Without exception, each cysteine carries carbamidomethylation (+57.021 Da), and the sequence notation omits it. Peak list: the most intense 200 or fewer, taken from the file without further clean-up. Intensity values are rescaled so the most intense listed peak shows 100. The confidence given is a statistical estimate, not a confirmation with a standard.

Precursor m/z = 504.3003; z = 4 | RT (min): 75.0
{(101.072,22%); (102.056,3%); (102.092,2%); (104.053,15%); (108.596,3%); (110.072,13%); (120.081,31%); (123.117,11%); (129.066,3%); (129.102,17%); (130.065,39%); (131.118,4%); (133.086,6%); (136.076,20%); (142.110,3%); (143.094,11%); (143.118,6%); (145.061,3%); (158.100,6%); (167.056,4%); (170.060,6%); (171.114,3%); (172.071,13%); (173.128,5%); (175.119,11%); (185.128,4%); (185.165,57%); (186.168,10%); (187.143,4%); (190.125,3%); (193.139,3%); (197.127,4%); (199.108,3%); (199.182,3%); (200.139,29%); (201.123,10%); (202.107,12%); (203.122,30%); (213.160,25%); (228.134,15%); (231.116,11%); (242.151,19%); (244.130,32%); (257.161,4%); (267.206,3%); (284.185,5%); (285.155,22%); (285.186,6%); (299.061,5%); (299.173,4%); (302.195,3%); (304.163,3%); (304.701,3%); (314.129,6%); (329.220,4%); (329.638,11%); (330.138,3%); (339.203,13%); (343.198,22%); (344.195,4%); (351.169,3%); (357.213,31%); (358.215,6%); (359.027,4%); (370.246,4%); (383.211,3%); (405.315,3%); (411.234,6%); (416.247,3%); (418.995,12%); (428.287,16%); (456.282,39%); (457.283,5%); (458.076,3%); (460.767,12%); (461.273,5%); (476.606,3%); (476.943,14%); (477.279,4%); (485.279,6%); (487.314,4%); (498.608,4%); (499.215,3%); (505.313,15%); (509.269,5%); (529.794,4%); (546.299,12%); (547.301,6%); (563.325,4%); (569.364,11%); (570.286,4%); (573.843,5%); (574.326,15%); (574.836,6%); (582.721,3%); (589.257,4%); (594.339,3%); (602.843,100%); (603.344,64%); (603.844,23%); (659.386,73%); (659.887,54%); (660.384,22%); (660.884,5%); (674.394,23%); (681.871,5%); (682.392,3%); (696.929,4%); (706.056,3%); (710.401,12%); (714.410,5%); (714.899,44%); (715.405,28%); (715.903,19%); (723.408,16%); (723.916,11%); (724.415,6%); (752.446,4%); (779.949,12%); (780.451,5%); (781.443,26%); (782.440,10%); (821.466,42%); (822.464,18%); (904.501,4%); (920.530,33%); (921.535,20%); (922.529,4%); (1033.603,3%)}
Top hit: VISGVLQLGNIVFKKERN, probability 0.99
Mods: none; Elemental formula: C91H156N26O25; Monoisotopic mass: 2013.1735 Da; Bonds covered: 12 of 17; From protein: Myosin-9 (MYH9, P35579); Organism: Homo sapiens
Peak annotations: 546.299 (y4); 674.394 (y5); 821.466 (y6); 411.234 (y6++); 920.530 (y7); 460.767 (y7++); 1033.603 (y8); 574.326 (y9++); 602.843 (y10++); 659.386 (y11++); 723.408 (y12++); 779.949 (y13++); 213.160 (b2); 357.213 (b4); 456.282 (b5); 569.364 (b6); 714.410 (y12-H2O++); 714.899 (y12-NH3++); 339.203 (b4-H2O); 185.165 (a2); 329.220 (a4); 428.287 (a5); 143.118 (internal-LG-CO); 145.061 (internal-SG); 171.114 (internal-LG); 172.071 (internal-GN); 173.128 (internal-IS-CO); 200.139 (internal-NI-CO); 201.123 (internal-IS); 228.134 (internal-NI); 242.151 (internal-LQ); 244.130 (internal-SGV); 285.155 (internal-LGN); 299.173 (internal-QLG); 101.072 (imm Q); 102.056 (imm E); 120.081 (imm F); 186.168 (a2 isotope); 358.215 (b4 isotope); 457.283 (b5 isotope); 547.301 (y4 isotope); 603.344 (y10++ isotope); 603.844 (y10++ 2nd isotope); 659.887 (y11++ isotope); 660.384 (y11++ 2nd isotope); 660.884 (y11++ 3rd isotope); 715.405 (y12-NH3++ isotope); 715.903 (y12-NH3++ 2nd isotope); 723.916 (y12++ isotope); 724.415 (y12++ 2nd isotope); 780.451 (y13++ isotope); 822.464 (y6 isotope); 921.535 (y7 isotope)

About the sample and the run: Organism of origin: Homo sapiens. Recorded for this sample: strain: Jurkat; extract: K-GG peptide immunoprecipitation; method: SILAC triple labelling (light/medium/heavy), basic reversed-phase fractionation; fraction: basic reversed-phase fraction 5. The technique used to fragment the peptides was HCD.